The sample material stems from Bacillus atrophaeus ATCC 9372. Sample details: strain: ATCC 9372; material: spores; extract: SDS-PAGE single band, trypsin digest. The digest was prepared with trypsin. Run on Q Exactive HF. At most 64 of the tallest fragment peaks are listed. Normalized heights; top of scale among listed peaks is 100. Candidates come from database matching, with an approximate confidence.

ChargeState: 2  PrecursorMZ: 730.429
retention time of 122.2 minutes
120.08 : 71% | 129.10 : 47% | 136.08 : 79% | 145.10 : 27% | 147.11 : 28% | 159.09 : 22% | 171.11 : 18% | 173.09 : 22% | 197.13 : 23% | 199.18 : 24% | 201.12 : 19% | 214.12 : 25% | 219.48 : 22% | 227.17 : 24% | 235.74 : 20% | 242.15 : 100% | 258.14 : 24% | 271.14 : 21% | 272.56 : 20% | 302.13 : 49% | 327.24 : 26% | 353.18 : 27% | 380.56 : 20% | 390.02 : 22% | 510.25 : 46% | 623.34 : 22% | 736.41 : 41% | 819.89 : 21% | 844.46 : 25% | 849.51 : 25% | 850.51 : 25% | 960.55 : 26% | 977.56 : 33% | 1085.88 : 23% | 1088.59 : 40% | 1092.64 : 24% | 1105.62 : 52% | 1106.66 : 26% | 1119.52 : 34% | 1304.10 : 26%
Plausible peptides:
1. AGLIQQILLSFEK (0.99)
PTMs: none; Molecular formula: C68H114N16O19; Theoretical neutral mass: 1458.8446 Da; Intensity explained: 46%; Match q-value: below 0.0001; Protein: Bifunctional ligase/repressor BirA (birA, A0ABN3Z9T0); Protein positions: 244-256; Measured neutral mass: 1458.843 Da; Order not shown by the fragments: A1-L3, S10-E12
Matched peaks: 120.08: imm. F; 129.10: y1-H2O; 147.11: y1; 242.15: b3; 258.14: y2-H2O; 510.25: y4; 623.34: y5; 736.41: y6; 849.51: y7; 850.51: y7 isotope; 960.55: y8-NH3; 977.56: y8; 1088.59: y9-NH3; 1105.62: y9